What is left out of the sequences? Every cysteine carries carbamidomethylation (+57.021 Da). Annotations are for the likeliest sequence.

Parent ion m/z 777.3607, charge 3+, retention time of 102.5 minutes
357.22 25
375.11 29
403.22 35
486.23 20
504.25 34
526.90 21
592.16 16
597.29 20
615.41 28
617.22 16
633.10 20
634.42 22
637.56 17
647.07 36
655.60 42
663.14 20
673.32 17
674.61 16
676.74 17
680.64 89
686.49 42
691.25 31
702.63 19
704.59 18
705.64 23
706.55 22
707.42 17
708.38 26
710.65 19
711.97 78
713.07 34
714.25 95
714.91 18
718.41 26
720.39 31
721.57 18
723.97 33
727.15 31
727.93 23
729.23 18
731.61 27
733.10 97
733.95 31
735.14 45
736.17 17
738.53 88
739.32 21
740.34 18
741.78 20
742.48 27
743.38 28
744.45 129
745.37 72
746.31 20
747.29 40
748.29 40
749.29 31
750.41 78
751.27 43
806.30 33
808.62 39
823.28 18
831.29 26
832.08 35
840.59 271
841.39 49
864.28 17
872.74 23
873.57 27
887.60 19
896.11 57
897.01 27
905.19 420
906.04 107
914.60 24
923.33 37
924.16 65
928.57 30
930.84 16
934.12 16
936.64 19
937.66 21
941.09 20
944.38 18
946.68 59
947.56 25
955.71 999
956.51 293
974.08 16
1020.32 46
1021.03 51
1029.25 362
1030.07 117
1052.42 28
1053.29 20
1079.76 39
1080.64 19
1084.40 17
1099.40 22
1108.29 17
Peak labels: 504.25 (b5-18), 691.25 (y5), 714.25 (y17-18^3+), 733.10 (y18-18^3+), 806.30 (y6), 840.59 (y13^2+), 905.19 (y14^2+), 955.71 (y15^2+), 1029.25 (y16^2+), 1052.42 (y8), 1053.29 (y8 M+1)
Likeliest peptide: N[Deamidated]GTFTEEQIQEFVDHFIM[Oxidation]K
Chance of being right: 75%
Alternative assignments: N[Deamidated]GTFTEEQIQEFVDH[Oxidation]FIMK, 5%

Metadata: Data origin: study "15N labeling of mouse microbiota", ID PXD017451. The proteins had been digested by trypsin. Mass spectrometer: LTQ Orbitrap Elite. Fragmentation method: CID. Fragment m/z values are accurate only to about 0.5.